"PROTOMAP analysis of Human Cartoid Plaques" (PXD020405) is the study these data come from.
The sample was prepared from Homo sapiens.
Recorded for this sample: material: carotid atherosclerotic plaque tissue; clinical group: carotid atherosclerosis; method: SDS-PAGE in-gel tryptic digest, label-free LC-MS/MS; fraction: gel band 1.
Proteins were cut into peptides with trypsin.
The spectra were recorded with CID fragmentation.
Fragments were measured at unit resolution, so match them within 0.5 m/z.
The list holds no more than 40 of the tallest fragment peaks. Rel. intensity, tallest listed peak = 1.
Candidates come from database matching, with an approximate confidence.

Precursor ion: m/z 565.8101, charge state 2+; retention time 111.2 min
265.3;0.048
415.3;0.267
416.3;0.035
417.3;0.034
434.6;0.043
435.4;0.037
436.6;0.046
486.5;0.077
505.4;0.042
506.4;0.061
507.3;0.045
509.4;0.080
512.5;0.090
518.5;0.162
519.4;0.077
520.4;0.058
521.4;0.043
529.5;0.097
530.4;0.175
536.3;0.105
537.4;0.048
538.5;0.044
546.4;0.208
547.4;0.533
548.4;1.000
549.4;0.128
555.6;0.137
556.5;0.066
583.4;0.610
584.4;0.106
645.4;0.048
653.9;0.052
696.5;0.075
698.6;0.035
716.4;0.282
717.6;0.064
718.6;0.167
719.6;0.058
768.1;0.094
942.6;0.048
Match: VATYLPAPEGL (confidence 99%)
Modifications: none; Calculated mass: 1129.6019 Da; Error: +3.3 ppm; Cleavages seen: 4 of 10; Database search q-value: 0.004; Peptide ends: one end was not made by the enzyme
Annotated peaks:
265.3;0.048 unassigned
415.3;0.267 y_4
416.3;0.035 y_4 13C
417.3;0.034 unassigned
434.6;0.043 unassigned
435.4;0.037 unassigned
436.6;0.046 unassigned
486.5;0.077 unassigned
505.4;0.042 unassigned
506.4;0.061 unassigned
507.3;0.045 unassigned
509.4;0.080 unassigned
512.5;0.090 unassigned
518.5;0.162 unassigned
519.4;0.077 unassigned
520.4;0.058 unassigned
521.4;0.043 unassigned
529.5;0.097 unassigned
530.4;0.175 b_5-H2O
536.3;0.105 unassigned
537.4;0.048 unassigned
538.5;0.044 unassigned
546.4;0.208 unassigned
547.4;0.533 unassigned
548.4;1.000 b_5
549.4;0.128 b_5 13C
555.6;0.137 unassigned
556.5;0.066 unassigned
583.4;0.610 y_6
584.4;0.106 y_6 13C
645.4;0.048 b_6
653.9;0.052 unassigned
696.5;0.075 y_7
698.6;0.035 b_7-H2O
716.4;0.282 b_7
717.6;0.064 b_7 13C
718.6;0.167 unassigned
719.6;0.058 unassigned
768.1;0.094 unassigned
942.6;0.048 unassigned